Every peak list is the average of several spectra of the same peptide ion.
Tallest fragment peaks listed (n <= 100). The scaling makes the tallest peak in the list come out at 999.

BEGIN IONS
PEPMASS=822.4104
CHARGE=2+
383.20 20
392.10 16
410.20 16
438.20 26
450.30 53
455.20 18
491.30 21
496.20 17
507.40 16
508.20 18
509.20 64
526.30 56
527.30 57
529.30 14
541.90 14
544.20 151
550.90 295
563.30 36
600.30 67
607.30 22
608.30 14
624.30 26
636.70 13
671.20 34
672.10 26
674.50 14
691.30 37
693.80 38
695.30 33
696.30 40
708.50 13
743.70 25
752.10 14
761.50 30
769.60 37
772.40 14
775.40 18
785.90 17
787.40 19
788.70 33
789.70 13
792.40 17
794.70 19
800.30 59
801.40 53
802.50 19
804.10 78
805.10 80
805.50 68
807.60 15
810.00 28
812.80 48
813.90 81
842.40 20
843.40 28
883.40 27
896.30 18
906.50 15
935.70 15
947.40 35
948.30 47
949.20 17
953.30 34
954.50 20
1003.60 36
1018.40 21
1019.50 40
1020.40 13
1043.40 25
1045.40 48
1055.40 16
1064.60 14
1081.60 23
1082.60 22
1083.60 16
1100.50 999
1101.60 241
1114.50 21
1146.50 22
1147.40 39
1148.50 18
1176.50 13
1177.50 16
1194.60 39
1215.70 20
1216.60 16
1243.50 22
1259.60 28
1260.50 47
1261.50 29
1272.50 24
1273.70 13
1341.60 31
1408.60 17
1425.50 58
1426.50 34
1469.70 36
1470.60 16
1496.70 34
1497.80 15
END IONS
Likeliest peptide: ASVNGDPPSQQLFQR, probability 0.99
Elemental formula: C70H110N22O24; Calculated monoisotopic mass: 1642.8063 Da; Explained intensity: 49%; Order taken from the database: A1-N4, G5-D6, P8-Q10
Annotated peaks: {"450.30": "y_3", "526.30": "b_6-H2O", "527.30": "b_6-NH3", "544.20": "b_6", "550.90": "y_9^2", "563.30": "y_4", "624.30": "b_7-NH3", "691.30": "y_5", "953.30": "b_10", "1003.60": "y_8", "1081.60": "b_11", "1100.50": "y_9", "1101.60": "y_9 isotope", "1194.60": "b_12", "1272.50": "y_11", "1273.70": "y_11 isotope", "1341.60": "b_13", "1469.70": "b_14", "1470.60": "b_14 isotope"}

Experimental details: The origin of the sample is Schizosaccharomyces pombe. Fragmented using CID. The fragment scans are low resolution (about ±0.5 m/z).